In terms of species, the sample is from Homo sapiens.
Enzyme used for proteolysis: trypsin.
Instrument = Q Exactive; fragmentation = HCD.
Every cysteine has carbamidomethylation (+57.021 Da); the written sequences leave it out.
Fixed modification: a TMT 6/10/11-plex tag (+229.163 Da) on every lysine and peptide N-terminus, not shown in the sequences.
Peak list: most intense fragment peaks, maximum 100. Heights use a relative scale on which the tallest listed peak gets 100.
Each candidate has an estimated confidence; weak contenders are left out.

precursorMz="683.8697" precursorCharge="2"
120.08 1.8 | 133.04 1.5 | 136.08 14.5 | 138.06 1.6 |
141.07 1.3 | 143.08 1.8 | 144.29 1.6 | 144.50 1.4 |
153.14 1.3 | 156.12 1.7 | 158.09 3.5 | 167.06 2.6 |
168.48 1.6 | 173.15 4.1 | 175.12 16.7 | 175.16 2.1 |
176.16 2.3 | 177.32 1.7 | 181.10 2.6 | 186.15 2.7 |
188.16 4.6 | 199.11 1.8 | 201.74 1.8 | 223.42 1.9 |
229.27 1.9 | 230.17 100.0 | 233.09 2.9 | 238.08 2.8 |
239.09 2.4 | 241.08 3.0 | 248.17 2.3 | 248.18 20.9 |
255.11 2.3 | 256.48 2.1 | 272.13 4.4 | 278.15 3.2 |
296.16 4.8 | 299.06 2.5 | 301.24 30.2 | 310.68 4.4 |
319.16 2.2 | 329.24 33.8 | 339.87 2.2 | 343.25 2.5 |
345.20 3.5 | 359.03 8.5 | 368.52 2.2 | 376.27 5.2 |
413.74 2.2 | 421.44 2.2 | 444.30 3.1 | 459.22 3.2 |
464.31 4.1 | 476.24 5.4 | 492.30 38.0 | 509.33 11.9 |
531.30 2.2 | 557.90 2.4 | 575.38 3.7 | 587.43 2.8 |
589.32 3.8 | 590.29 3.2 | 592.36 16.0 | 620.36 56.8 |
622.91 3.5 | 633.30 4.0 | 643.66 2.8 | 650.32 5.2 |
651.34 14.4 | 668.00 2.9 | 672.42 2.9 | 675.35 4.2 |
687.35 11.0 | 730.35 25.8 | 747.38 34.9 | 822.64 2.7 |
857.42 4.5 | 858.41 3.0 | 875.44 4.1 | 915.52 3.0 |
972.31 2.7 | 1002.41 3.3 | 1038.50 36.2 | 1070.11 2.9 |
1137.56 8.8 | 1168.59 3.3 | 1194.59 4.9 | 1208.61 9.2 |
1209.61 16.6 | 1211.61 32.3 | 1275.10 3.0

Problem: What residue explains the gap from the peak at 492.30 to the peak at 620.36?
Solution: A gap of 128.06 fits glutamine (Q), residue mass 128.06.

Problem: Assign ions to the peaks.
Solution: 175.12 (y1); 650.32 (y5); 747.38 (y6); 875.44 (y7); 1038.50 (y8); 329.24 (b1); 492.30 (b2); 620.36 (b3); 915.52 (b6); 158.09 (y1-NH3); 272.13 (y2-NH3); 633.30 (y5-NH3); 730.35 (y6-NH3); 857.42 (y7-H2O); 858.41 (y7-NH3); 301.24 (a1); 464.31 (a2); 592.36 (a3); 675.35 (precursor-NH3++); 181.10 (internal-PT-H2O); 199.11 (internal-PT); 278.15 (internal-PPT-H2O); 296.16 (internal-PPT); 459.22 (internal-PPTY); 136.08 (Imm-Y); 230.17 (tag ion)

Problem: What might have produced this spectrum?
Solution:
- VYQPPTYNR 99%

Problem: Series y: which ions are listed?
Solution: y1, y5, y6, y7 and y8.

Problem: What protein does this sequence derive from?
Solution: Angiopoietin-related protein 2 (ANGPTL2, Q9UKU9), residues 224 to 232.

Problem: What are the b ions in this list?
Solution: b1, b2, b3 and b6.